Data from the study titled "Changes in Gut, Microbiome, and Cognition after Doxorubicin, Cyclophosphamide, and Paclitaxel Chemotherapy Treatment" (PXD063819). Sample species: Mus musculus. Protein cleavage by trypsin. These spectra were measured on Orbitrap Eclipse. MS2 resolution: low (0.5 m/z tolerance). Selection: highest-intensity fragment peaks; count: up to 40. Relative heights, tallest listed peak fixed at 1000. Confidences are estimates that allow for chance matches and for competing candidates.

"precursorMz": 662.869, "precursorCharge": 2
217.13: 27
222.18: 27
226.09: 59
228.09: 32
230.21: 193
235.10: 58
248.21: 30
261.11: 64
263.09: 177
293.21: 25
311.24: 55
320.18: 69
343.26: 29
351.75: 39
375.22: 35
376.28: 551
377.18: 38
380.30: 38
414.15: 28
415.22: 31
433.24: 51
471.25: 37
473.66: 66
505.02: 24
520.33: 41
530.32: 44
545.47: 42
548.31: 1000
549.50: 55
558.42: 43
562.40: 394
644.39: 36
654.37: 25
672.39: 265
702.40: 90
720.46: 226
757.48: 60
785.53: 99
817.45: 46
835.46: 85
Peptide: [TMT6plex]-M[Oxidation]ANGTAGTK[TMT6plex]
Assignment confidence: 65%
Other candidates: something unlisted, probability 35%
Neutral mass: 1323.723 Da
Fragment matches:
376.28 → y(1)
545.47 → b(3)-NH3
562.40 → b(3)
702.40 → b(5)-H2O
720.46 → b(5)